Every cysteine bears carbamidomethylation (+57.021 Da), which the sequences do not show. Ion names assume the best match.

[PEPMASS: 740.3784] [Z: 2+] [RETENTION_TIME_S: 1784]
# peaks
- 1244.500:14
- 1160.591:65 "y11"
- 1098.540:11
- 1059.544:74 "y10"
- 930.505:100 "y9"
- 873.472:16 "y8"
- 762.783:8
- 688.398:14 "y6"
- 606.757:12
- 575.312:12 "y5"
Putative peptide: VGYTEGGQLTEAVR - probable, 90%
Mods: none
Elemental formula: C63H102N18O23
Calculated mass: 1478.7365 Da
Intensity explained: 86%
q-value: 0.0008
Precursor neutral mass: 1478.742 Da
Stretches of unproven order: V1-Y3, G7-Q8, T10-R14

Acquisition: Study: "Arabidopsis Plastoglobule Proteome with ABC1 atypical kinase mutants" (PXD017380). The origin of the sample is Arabidopsis thaliana. The sample: strain: Col-0; time: 2.5 weeks growth; medium: soil, 16 hour photoperiod. Digestion protease: trypsin. Instrument of acquisition: Q Exactive.